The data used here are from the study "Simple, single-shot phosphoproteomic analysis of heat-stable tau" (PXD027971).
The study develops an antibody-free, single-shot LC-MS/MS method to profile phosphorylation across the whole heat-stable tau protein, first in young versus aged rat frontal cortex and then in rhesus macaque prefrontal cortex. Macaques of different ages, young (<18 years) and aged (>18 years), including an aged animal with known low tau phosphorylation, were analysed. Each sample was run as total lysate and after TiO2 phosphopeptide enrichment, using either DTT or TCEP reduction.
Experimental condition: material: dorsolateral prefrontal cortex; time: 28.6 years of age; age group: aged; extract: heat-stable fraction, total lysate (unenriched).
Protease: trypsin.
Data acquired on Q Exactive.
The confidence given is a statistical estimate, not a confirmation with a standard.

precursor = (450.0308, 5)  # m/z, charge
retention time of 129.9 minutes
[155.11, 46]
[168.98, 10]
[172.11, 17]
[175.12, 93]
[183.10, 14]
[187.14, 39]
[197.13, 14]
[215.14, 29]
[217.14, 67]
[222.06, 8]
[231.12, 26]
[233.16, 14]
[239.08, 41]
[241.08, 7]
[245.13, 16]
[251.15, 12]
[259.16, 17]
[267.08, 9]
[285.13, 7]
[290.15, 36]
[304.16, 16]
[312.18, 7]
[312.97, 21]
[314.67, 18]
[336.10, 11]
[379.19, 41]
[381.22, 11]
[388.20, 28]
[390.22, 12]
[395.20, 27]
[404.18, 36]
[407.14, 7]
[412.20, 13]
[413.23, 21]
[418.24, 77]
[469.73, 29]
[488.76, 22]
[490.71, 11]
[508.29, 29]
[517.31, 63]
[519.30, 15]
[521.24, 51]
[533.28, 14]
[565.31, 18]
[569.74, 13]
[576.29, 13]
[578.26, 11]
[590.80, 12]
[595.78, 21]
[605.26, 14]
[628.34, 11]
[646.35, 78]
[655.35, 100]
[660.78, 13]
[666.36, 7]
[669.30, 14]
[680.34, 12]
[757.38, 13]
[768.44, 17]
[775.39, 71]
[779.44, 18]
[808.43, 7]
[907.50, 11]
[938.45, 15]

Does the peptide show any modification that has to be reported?
No, nothing to report.

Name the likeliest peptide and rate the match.
LTGIKHELQANCYEEVKDR (confidence 99%)

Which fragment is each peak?
| m/z | ion |
|---|---|
| 175.12 | y1 |
| 290.15 | y2 |
| 418.24 | y3 |
| 517.31 | y4 |
| 259.16 | y4++ |
| 646.35 | y5 |
| 775.39 | y6 |
| 388.20 | y6++ |
| 938.45 | y7 |
| 469.73 | y7++ |
| 521.24 | y8++ |
| 578.26 | y9++ |
| 215.14 | b2 |
| 779.44 | b7 |
| 390.22 | b7++ |
| 628.34 | y5-H2O |
| 314.67 | y5-H2O++ |
| 757.38 | y6-H2O |
| 379.19 | y6-H2O++ |
| 569.74 | y9-NH3++ |
| 605.26 | y10-NH3++ |
| 669.30 | y11-NH3++ |
| 197.13 | b2-H2O |
| 381.22 | b7-H2O++ |
| 187.14 | a2 |
| 239.08 | internal-CY-CO |
| 267.08 | internal-CY |
| 395.20 | internal-KHE |
| 508.29 | internal-IKHE |